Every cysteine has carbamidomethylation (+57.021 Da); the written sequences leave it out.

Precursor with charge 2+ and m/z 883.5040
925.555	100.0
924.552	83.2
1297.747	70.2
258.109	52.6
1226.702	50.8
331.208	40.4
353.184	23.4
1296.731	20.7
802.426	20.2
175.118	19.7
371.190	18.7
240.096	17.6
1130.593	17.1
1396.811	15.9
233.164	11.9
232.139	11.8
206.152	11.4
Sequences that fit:
1) EQLVAGMLPPLLTEVR (confidence 90%)
Mods: none
Theoretical neutral mass: 1764.9808 Da
Precursor error: +7.2 ppm
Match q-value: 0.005
From protein: Probable dual-specificity RNA methyltransferase RlmN (rlmN, A0A4Y4BAH4)
Precursor neutral mass: 1764.993 Da
Peak assignments: 175.12 y1 | 240.10 b2-H2O | 258.11 b2 | 353.18 b3-H2O | 371.19 b3 | 924.55 y8 | 1296.73 y12

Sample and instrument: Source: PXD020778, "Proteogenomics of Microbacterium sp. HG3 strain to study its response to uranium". The biological material was derived from Microbacterium sp. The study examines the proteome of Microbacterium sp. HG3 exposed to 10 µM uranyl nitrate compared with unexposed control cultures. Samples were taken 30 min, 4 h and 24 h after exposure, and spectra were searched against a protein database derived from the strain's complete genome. Experimental condition: strain: HG3. The digest was prepared with trypsin. Spectra from Q Exactive HF.